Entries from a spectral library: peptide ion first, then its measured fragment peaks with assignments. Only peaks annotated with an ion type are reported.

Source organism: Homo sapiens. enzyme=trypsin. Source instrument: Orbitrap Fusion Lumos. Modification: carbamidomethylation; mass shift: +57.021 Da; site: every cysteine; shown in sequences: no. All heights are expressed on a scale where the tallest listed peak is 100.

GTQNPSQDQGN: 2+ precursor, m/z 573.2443
101.071|27 (Q immonium)
131.081|3 (a2)
133.061|57 (y1)
141.065|19 (b2-H2O)
159.076|9 (b2)
173.056|32 (y2-NH3)
190.082|39 (y2)
212.104|5 (NP internal)
216.098|7 (SQ internal)
243.109|37 (QN internal)
244.092|30 (QD internal)
269.124|33 (b3-H2O)
287.135|15 (b3)
295.139|9 (PSQ-H2O internal)
301.115|16 (y3-NH3)
313.150|9 (PSQ internal)
318.142|7 (y3)
344.159|5 (TQN internal)
373.185|8 (a4)
383.167|12 (b4-H2O)
384.151|12 (b4-NH3)
401.178|53 (b4)
416.140|16 (y4-NH3)
427.196|6 (QNPS internal)
428.179|32 (PSQD internal)
433.169|18 (y4)
480.216|6 (b5-H2O)
481.207|10 (b5-NH3)
498.230|6 (b5)
556.236|24 (PSQDQ internal)
561.230|6 (y5)
568.240|6 (b6-NH3)
695.314|12 (b7-H2O)
696.302|9 (b7-NH3)
713.320|16 (b7)
727.299|15 (y7-H2O)
728.285|43 (y7-NH3)
745.310|100 (y7)
842.328|5 (y8-NH3)
859.355|7 (y8)
939.387|8 (b9-NH3)
956.396|9 (b9)
1013.429|7 (b10)
Est. probability: 99%

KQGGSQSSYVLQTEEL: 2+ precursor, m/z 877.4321
101.071|23 (Q immonium)
102.054|10 (E immonium)
132.102|24 (y1)
136.076|24 (Y immonium)
239.150|7 (b2-H2O)
240.134|8 (b2-NH3)
243.133|86 (y2-H2O)
342.131|15 (TEE-H2O internal)
354.172|9 (b4-NH3)
360.141|34 (TEE internal)
372.177|10 (y3-H2O)
437.203|8 (SSYV internal)
442.264|10 (VLQT internal)
462.213|7 (b9^2+)
473.227|7 (y4-H2O)
488.201|8 (QTEE internal)
491.233|8 (y4)
511.746|10 (b10^2+)
568.291|8 (b11^2+)
586.296|11 (b6)
601.282|26 (y5-H2O)
673.326|10 (b7)
674.336|10 (b13-NH3^2+)
742.346|10 (b8-H2O)
760.363|17 (b8)
895.424|12 (a9)
905.417|12 (b9-H2O)
906.406|13 (b9-NH3)
923.425|55 (b9)
994.494|15 (y8)
1004.478|15 (b10-H2O)
1022.489|100 (b10)
1117.574|8 (b11-H2O)
1118.557|8 (b11-NH3)
1135.576|61 (b11)
1246.616|8 (b12-NH3)
1263.640|24 (b12)
Est. probability: 99%

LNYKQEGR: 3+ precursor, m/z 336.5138
101.072|2 (Q immonium)
112.088|4 (R-NH3 immonium)
136.077|62 (Y immonium)
158.094|10 (y1-NH3)
175.120|16 (y1)
200.141|3 (a2)
211.109|7 (b2-NH3)
215.115|7 (y2-NH3)
228.136|5 (b2)
230.115|2 (QE-CO internal)
232.142|52 (y2)
236.121|3 (y4-H2O^2+)
240.100|2 (QE-H2O internal)
250.120|45 (NY-CO internal)
257.163|2 (KQ internal)
258.110|3 (QE internal)
278.116|3 (NY internal)
292.166|6 (YK internal)
300.661|13 (y5-NH3^2+)
309.174|24 (y5^2+)
315.132|2 (QEG internal)
343.176|8 (y3-H2O)
344.161|5 (y3-NH3)
361.186|37 (y3)
382.194|5 (y6-NH3^2+)
390.707|11 (y6^2+)
420.228|2 (YKQ internal)
439.215|9 (y7-NH3^2+)
447.728|4 (y7^2+)
471.235|18 (y4-H2O)
472.219|36 (y4-NH3)
489.245|100 (y4)
599.332|2 (y5-H2O)
600.315|7 (y5-NH3)
617.341|62 (y5)
780.406|8 (y6)
Est. probability: 99%